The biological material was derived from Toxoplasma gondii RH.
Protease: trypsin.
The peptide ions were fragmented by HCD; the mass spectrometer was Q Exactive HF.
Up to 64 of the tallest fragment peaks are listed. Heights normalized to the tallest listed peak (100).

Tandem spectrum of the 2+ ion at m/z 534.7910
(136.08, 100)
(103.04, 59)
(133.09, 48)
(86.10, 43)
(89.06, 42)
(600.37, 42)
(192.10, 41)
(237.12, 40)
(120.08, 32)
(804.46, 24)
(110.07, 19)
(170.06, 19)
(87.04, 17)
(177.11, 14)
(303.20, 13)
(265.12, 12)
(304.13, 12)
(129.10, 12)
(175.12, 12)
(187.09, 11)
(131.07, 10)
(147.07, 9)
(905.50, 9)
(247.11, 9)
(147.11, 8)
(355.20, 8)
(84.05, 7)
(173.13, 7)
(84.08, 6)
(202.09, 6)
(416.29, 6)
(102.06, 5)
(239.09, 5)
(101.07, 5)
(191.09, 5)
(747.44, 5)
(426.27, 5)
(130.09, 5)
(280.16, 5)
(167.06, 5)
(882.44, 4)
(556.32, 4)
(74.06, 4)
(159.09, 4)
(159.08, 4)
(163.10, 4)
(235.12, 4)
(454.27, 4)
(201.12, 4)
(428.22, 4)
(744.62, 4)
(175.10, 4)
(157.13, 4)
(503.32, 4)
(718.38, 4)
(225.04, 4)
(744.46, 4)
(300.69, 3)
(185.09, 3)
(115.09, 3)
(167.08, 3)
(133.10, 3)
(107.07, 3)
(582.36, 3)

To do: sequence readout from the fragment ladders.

The precursor ion (m/z 534.7910, charge 2+) has a neutral mass of 1067.567 Da.

Take water plus a proton (19.018) as the start and read the y series from the C-terminus:
y1 147.11: +128.09 = K
y? 303.20: +156.09 = a gap, perhaps R, or G + V
y? 416.29: +113.09 = L/I
y? 503.32: +87.03 = S
y? 600.37: +97.05 = P
y? 747.44: +147.07 = F
y? 804.46: +57.02 = G
y? 905.50: +101.04 = T
Step from the final y ion to the whole peptide (MH+): 163.07 = Y

Reading, N- to C-terminus: YTGFPSL[156.09 Da]K (unresolved stretches are given as masses). Leu and Ile weigh the same, so both are written L.

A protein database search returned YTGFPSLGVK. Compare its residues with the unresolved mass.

GV accounts for the 156.09 gap (calc. 156.090).
Total: 1067.565 Da calculated, 1067.567 Da from the precursor.

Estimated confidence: very high
What each peak is:
74.06,immonium T
84.08,immonium K-NH3
86.10,immonium L/I
120.08,immonium F
129.10,y1-H2O
130.09,y1-NH3
136.08,immonium Y
147.11,y1
159.08,int(TG)
167.08,int(PS-H2O)
173.13,int(SL-CO)
185.09,int(PS)
201.12,int(SL)
237.12,a2
247.11,b2-H2O
265.12,b2
300.69,y6^2+
303.20,y3
304.13,b3-H2O
355.20,int(PSLG)
416.29,y4
454.27,int(PSLGV)
503.32,y5
582.36,y6-H2O
600.37,y6
747.44,y7
804.46,y8
905.50,y9